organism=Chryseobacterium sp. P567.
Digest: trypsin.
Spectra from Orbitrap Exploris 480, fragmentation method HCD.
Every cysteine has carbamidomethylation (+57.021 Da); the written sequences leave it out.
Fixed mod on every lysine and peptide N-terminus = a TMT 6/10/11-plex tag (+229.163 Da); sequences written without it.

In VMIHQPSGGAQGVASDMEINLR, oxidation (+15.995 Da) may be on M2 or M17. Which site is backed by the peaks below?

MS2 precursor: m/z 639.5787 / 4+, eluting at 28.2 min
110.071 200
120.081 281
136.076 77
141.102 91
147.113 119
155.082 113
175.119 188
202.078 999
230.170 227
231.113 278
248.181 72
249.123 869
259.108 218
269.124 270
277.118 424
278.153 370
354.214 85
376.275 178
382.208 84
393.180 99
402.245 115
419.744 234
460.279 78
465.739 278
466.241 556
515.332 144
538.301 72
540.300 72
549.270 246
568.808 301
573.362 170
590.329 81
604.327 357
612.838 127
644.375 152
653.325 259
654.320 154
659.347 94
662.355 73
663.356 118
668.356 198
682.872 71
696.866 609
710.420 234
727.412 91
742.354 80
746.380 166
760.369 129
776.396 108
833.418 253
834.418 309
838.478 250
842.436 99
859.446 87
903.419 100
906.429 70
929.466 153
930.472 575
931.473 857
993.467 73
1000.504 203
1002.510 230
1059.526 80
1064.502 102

The site of modification is M17; the peptide is VMIHQPSGGAQGVASDM(+15.99)EINLR. b9++ at 568.808, b10++ at 604.327 and b12++ at 696.866: consistent with M17, not with M2.

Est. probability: 99%
Interpreted peaks:
  110.071 H immonium
  175.119 y1
  230.170 intact tag
  402.245 y3
  419.744 b5++
  460.279 b2
  515.332 y4
  540.300 b8++
  568.808 b9++
  573.362 b3
  604.327 b10++
  644.375 y5
  659.347 b11-H2O++
  668.356 b11++
  696.866 b12++
  710.420 b4
  727.412 y6-CH4SO
  838.478 b5
  842.436 y7-CH4SO
  906.429 y7
  929.466 y8-CH4SO
  993.467 y8
  1000.504 y9-CH4SO
  1064.502 y9